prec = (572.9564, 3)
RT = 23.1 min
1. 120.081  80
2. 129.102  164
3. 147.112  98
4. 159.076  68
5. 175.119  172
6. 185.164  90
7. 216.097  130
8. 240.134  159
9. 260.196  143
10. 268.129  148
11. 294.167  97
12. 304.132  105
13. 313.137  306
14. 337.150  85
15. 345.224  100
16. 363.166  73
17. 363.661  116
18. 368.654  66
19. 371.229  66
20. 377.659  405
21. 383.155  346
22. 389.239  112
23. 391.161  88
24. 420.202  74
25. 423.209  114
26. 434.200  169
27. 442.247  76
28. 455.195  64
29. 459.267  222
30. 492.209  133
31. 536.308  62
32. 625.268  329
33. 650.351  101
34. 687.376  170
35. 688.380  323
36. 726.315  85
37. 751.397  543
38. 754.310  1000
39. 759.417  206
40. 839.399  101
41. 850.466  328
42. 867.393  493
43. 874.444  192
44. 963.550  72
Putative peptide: RHESDELVTNFELK
Confidence: 0.99
Other possibilities: none in contention
Modifications: none
Formula: C74H117N21O26
Monoisotopic mass: 1715.8479 Da
Error: -0.3 ppm
Explained intensity: 68%
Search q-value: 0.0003
Observed mass: 1715.847 Da
Peaks accounted for: 120.081 (immonium F) | 129.102 (y1-H2O+) | 147.112 (y1+) | 216.097 (internal-TN) | 260.196 (y2+) | 294.167 (b2+) | 304.132 (b5-H2O++) | 313.137 (b5++) | 363.166 (internal-TNF) | 368.654 (b6-H2O++) | 371.229 (y3-H2O+) | 377.659 (b6++) | 389.239 (y3+) | 391.161 (internal-NFE) | 423.209 (b3+) | 434.200 (b7++) | 492.209 (internal-TNFE) | 536.308 (y4+) | 625.268 (b5+) | 650.351 (y5+) | 726.315 (a6+) | 751.397 (y6+) | 754.310 (b6+) | 839.399 (a7+) | 850.466 (y7+) | 867.393 (b7+) | 963.550 (y8+)

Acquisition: Experimental condition: material: biological traces on historical clothing; extract: SDS-PAGE single band, trypsin digest. For digestion, trypsin was used. These spectra were measured on Orbitrap Astral.